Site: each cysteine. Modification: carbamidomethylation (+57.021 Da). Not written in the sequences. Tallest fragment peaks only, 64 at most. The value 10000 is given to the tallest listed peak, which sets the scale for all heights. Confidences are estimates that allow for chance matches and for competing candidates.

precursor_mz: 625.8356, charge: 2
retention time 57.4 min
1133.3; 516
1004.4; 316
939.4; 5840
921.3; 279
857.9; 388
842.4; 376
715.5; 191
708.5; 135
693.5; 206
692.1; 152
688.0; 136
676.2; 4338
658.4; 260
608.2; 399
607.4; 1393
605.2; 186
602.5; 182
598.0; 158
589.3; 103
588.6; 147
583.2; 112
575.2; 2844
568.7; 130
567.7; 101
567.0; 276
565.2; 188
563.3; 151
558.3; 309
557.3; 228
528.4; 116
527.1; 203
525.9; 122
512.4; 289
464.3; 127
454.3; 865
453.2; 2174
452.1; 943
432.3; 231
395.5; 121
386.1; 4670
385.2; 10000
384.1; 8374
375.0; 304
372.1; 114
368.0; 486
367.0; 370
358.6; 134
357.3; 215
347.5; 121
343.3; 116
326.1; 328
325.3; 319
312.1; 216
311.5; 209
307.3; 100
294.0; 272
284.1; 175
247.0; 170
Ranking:
1) [-17.0265]-QSLPPGLTVQEV (99%)
Modified residues: cyclisation to pyroglutamate on the N-terminus
Calculated mass: 1249.6554 Da
Precursor mass error: +1.0 ppm
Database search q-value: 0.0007
Peak assignments:
y2 247.0
y3 375.0
y5 575.2
y8 842.4
y9 939.4
b3 312.1
b7 676.2
b10 1004.4
y5-H2O 557.3
y9-H2O 921.3
b3-H2O 294.0

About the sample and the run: Species of origin: Oryza sativa. Sample details: material: undifferentiated cultured cells; extract: tryptic digest; fraction: SCX flow-through. Protein cleavage by trypsin. Acquired on LTQ Orbitrap with CID. Fragment m/z values are accurate only to about 0.5.